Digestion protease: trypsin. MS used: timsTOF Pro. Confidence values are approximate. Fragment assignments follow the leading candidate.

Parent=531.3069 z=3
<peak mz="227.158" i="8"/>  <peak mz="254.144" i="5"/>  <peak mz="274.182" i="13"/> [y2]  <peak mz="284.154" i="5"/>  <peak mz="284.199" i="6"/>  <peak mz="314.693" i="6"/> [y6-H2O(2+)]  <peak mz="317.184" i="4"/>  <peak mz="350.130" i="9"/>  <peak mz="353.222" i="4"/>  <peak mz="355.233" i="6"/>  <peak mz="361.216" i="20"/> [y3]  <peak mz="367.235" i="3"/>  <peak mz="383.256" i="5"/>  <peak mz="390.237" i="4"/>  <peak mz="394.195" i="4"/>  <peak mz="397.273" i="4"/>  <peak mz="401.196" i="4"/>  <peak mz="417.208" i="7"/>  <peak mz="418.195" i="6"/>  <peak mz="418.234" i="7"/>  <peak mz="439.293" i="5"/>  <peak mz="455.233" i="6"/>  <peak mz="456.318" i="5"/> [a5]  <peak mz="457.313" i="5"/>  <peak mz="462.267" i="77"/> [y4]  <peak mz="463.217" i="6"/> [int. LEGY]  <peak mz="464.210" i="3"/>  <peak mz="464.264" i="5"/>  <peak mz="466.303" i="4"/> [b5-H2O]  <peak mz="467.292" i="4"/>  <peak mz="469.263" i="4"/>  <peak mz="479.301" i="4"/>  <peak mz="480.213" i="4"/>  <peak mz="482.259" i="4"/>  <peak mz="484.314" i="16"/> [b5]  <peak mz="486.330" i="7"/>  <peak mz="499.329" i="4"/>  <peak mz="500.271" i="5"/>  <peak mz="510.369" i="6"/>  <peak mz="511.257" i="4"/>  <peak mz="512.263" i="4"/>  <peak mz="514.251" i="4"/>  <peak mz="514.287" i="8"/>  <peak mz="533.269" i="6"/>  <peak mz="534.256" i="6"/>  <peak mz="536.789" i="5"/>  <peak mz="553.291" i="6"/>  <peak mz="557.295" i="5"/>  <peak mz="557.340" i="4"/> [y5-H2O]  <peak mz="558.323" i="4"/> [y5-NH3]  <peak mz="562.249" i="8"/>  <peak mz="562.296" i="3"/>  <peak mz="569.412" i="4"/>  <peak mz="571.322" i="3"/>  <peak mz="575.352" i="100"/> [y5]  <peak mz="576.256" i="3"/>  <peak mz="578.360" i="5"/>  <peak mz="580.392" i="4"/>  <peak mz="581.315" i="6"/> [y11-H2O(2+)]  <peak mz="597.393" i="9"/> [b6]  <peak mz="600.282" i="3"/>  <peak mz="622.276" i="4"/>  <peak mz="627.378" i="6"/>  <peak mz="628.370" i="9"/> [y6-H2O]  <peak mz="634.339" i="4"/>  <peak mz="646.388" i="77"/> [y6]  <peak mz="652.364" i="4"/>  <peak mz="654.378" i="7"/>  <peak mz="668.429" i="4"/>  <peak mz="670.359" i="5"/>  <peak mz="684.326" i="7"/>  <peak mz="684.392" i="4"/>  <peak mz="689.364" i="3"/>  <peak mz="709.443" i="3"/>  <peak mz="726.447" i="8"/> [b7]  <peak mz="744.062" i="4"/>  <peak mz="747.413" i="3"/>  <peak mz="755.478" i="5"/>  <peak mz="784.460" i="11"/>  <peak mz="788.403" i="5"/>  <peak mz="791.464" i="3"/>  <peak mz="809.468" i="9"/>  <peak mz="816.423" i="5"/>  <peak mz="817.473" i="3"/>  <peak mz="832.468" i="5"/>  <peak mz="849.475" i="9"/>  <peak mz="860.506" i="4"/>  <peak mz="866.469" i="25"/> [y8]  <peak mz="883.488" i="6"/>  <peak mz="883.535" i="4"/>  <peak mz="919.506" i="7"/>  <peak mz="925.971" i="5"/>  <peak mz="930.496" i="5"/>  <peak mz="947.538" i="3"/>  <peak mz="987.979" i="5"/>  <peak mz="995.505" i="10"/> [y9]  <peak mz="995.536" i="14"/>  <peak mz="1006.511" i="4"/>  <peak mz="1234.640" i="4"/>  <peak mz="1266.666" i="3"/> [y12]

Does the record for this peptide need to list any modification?
None.

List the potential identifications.
VLLSALEGYAITSVR
P(correct): 99%

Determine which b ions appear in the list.
b5, b6 and b7.

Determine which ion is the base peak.
m/z 575.352 represents y5, namely the last 5 residues (ITSVR), charge 1+.

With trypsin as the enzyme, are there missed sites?
The peptide contains none.